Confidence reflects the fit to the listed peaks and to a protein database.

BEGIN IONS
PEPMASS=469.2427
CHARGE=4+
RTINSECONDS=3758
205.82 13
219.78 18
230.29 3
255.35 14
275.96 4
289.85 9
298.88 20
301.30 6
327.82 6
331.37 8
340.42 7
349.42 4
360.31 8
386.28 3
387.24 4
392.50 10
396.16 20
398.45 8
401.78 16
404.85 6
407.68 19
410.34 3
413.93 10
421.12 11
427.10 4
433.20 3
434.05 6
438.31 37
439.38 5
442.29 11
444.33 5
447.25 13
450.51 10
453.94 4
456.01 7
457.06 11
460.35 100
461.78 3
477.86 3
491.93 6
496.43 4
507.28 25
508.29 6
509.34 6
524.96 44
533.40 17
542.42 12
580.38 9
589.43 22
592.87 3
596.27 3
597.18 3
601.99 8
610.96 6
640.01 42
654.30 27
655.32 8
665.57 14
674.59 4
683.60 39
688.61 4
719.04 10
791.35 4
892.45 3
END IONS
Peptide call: [+229.1629]-AHASTEGVTHFFQGR [99%]
Molecular formula: C80[13C]4H125N24[15N]O24 | Precursor mass error: -0.9 ppm | Matched intensity: 60% | Bonds covered: 12 of 14 | Protein's organism: Paratrimastix pyriformis | Precursor neutral mass: 1872.942 Da | Order not shown by the fragments: Q13-R15
Explained peaks: 360.31 (y3), 507.28 (y4), 654.30 (y5), 791.35 (y6), 396.16 (y6++), 892.45 (y7), 496.43 (y8++), 524.96 (y9++), 589.43 (y10++), 640.01 (y11++), 683.60 (y12++), 719.04 (y13++), 301.30 (b1), 438.31 (b2), 219.78 (b2++), 509.34 (b3), 255.35 (b3++), 596.27 (b4), 298.88 (b4++), 413.93 (b6++), 442.29 (b7++), 491.93 (b8++), 542.42 (b9++), 610.96 (b10++), 407.68 (b10+++), 580.38 (y10-H2O++), 533.40 (b9-H2O++), 410.34 (a2), 439.38 (b2 iso1), 508.29 (y4 iso1), 655.32 (y5 iso1)

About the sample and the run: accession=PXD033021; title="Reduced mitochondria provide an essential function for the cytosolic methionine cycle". Organism of origin: Paratrimastix pyriformis. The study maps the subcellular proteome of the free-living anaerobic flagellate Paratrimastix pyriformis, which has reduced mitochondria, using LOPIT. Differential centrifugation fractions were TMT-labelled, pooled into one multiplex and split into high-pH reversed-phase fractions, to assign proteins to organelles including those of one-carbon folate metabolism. The sample: material: cells; tmt channels: differential centrifugation subcellular fractions (LOPIT). The protease here was trypsin. MS2 spectra: CID, acquired on Orbitrap Fusion. Fragment tolerance: 0.5 m/z.